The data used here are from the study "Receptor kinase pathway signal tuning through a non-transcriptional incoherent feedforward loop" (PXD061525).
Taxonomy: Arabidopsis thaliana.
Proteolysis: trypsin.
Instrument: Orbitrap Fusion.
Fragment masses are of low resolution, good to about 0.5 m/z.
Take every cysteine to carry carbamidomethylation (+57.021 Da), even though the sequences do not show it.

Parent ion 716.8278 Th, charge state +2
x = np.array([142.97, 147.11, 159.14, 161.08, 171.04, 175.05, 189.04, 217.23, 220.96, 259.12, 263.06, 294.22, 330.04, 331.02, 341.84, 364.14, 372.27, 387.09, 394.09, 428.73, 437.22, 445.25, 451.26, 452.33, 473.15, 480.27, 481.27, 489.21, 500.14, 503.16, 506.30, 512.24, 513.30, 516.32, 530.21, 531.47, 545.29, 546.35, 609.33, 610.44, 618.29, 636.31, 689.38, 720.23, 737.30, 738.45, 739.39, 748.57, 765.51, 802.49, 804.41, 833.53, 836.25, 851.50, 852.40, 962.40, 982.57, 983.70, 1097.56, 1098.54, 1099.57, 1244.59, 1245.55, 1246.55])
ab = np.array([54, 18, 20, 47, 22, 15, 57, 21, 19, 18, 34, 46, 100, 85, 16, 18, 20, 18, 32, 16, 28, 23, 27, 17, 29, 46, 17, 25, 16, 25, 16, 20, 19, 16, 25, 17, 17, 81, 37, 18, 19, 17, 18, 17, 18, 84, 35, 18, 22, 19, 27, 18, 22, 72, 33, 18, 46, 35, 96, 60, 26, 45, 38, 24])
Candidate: STFDMIEEWFK - secure
Modified residues: none | Intensity explained: 44% | Cleavages seen: 9 of 10 | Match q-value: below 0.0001 | Species: Arabidopsis thaliana | Precursor neutral mass: 1431.641 Da | Order not shown by the fragments: S1-T2
Annotation:
y1	147.11
y2	294.22
y3	480.27
y4	609.33
y5	738.45
y6	851.50
y7	982.57
y8	1097.56
y9	1244.59
b2	189.04
b4	451.26
b2-18	171.04
a2	161.08
immonium W	159.14
y3 13C	481.27
y4 13C	610.44
y5 13C	739.39
y6 13C	852.40
y7 13C	983.70
y8 13C	1098.54
y9 13C	1245.55